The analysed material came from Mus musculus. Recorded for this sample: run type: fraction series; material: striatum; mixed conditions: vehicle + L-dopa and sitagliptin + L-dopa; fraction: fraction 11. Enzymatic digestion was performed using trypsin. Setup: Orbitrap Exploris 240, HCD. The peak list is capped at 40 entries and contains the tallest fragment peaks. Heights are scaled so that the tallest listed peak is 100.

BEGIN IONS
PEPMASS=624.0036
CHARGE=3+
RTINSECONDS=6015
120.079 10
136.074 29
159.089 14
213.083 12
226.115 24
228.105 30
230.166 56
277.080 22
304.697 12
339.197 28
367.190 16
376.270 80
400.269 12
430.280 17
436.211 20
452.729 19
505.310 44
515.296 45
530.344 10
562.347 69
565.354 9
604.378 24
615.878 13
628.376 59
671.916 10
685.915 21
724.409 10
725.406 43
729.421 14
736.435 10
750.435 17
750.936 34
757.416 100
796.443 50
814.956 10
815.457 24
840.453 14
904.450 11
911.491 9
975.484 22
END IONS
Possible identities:
- (+229.16)-GLDLEM(+15.99)AVAYWK(+229.16) - high
Calculated monoisotopic mass: 1869.0112 Da; Precursor mass error: -11.9 ppm; Matched intensity: 60%; Cleavages seen: 10 of 11; From protein: DCN1-like protein 2 (Dcun1d2, Q8BZJ7); Taxon: Mus musculus; Order not fixed by the main ion series: G1-L2
Matched peaks: 376.27 is y1 | 562.35 is y2 | 725.41 is y3 | 796.44 is y4 | 400.27 is b2 | 515.30 is b3 | 628.38 is b4 | 757.42 is b5 | 904.45 is b6 | 975.48 is b7 | 840.45 is b6-CH4SO | 911.49 is b7-CH4SO | 729.42 is a5 | 277.08 is internal-EM(+15.99) | 136.07 is immonium Y | 159.09 is immonium W | 230.17 is intact tag